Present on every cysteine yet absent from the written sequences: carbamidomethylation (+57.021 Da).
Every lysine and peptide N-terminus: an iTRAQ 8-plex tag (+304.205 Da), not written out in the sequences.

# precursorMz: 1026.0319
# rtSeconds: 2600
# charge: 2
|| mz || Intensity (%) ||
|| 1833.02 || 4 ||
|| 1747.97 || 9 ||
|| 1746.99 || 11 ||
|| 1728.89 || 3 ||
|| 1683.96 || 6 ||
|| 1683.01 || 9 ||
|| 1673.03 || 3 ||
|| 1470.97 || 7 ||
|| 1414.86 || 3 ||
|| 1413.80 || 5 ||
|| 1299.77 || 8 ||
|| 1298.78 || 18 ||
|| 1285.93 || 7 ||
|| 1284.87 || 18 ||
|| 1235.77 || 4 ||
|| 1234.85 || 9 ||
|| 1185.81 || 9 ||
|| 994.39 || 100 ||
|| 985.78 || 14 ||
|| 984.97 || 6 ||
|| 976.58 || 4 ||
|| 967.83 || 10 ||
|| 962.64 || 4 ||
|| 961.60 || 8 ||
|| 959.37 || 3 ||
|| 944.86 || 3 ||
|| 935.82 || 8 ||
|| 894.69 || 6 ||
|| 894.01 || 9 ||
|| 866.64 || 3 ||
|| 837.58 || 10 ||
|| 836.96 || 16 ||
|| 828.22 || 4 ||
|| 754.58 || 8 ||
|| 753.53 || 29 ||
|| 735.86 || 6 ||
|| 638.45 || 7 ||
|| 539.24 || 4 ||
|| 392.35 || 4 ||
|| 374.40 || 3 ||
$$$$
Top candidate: SFVDKVGESN[Deamidated]NM[Oxidation]V
Estimated confidence: 90%
Also possible: SFVDKVGESNN[Deamidated]M[Oxidation]V (prob. 5%)
Modified residues: deamidation on N10 and oxidation on M12
Molecular formula: C74[13C]14H143N21[15N]2O30S
Explained intensity: 40%
Bonds covered: 9 of 12
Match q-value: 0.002
Protein match: Golgi transport 1B (Golt1b, B0BNB0)
Protein positions: 126-138
Order not fixed by the main ion series: F2-V3, G7-E8, S9-N10
Peak annotations for the leading candidate:
mz,ion
392.35,b1
638.45,b3
753.53,b4
754.58,b4 M+1
836.96,b10^2+
866.64,y8
894.01,b11^2+
967.83,b12^2+
1185.81,b5
1284.87,b6
1285.93,b6 M+1
1298.78,y9
1299.77,y9 M+1
1413.80,y10
1414.86,y10 M+1
1470.97,b8
1673.03,b10

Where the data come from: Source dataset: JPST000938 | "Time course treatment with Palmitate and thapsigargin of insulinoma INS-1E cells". The sample derives from Rattus rattus. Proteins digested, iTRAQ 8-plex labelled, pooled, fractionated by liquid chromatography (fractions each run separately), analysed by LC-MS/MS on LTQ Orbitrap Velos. Recorded for this sample: material: INS-1E insulinoma cells; strain: INS-1E. Digest: trypsin. The instrument was LTQ Orbitrap Velos, and the fragmentation method was CID. The fragment scans are low resolution (about ±0.5 m/z).